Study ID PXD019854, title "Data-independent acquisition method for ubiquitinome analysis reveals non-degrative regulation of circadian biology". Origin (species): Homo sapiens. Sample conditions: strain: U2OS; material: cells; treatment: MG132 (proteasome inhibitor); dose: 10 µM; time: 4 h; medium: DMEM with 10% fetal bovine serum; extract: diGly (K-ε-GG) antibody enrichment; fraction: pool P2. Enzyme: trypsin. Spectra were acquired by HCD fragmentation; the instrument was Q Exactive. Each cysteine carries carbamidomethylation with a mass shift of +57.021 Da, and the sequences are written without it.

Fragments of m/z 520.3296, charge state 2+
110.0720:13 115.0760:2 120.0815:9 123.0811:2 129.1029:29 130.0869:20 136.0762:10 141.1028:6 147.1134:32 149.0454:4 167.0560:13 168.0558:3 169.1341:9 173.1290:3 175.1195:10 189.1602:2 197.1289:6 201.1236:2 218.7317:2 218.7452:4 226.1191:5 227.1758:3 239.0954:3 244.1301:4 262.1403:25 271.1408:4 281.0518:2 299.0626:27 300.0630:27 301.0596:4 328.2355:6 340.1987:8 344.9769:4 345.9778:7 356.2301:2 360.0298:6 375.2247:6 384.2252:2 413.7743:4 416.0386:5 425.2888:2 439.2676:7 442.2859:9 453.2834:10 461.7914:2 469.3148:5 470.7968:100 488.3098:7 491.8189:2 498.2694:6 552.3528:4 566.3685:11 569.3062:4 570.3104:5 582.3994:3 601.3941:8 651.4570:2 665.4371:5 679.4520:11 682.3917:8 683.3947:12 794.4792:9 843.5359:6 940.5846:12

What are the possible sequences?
{"VPK(gg)ILIDK": 0.99}

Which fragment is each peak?
m/z 147.1134: y1
m/z 262.1403: y2
m/z 375.2247: y3
m/z 488.3098: y4
m/z 601.3941: y5
m/z 843.5359: y6
m/z 940.5846: y7
m/z 470.7968: y7++
m/z 197.1289: b2
m/z 439.2676: b3
m/z 552.3528: b4
m/z 665.4371: b5
m/z 129.1029: y1-H2O
m/z 130.0869: y1-NH3
m/z 244.1301: y2-H2O
m/z 461.7914: y7-H2O++
m/z 169.1341: a2
m/z 227.1758: internal IL
m/z 328.2355: internal K(gg)I-CO
m/z 340.1987: internal PK(gg)
m/z 356.2301: internal K(gg)I
m/z 453.2834: internal PK(gg)I
m/z 469.3148: internal K(gg)IL
m/z 566.3685: internal PK(gg)IL
m/z 582.3994: internal K(gg)ILI
m/z 679.4520: internal PK(gg)ILI
m/z 794.4792: internal PK(gg)ILID

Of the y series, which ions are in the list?
y1, y2, y3, y4, y5, y6 and y7.

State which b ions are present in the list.
b2, b3, b4 and b5.

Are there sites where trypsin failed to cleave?
None present.